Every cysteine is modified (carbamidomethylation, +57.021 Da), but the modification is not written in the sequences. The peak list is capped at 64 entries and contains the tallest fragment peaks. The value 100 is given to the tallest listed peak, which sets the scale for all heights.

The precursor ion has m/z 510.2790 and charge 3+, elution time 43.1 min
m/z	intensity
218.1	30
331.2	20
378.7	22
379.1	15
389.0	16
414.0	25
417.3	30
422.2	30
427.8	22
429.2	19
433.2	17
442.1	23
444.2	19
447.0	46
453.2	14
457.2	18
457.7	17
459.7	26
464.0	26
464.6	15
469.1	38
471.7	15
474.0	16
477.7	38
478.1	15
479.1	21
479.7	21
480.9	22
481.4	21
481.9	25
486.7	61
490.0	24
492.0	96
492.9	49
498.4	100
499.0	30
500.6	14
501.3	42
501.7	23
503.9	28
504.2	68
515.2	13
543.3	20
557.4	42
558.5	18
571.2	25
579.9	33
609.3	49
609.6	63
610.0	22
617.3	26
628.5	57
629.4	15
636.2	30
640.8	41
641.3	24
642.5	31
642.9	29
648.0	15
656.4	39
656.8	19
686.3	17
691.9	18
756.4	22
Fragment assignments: 218.1 y2; 331.2 y3; 422.2 y8²⁺; 444.2 y4; 486.7 b9²⁺; 515.2 y10²⁺; 543.3 b10²⁺ or a5; 557.4 y5; 558.5 y5 13C; 571.2 b5; 579.9 y11²⁺; 628.5 y6; 629.4 y6 13C; 656.4 b12²⁺; 686.3 b6; 756.4 y7
Best hit: EQLEADSQALLLAK
P(correct): 99%
Modifications: none
Chemical formula: C66H113N17O24
Matched intensity: 25%
Backbone bonds with an ion: 10 of 13
Species: Mus musculus
Measured neutral mass: 1527.815 Da

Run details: Species: Mus musculus. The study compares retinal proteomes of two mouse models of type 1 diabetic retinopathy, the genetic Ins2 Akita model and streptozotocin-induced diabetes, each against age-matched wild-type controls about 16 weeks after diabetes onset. Recorded for this sample: material: retina. The sample was digested using trypsin. Spectra from Orbitrap Eclipse, fragmentation method CID. The fragment scans are low resolution (about ±0.5 m/z).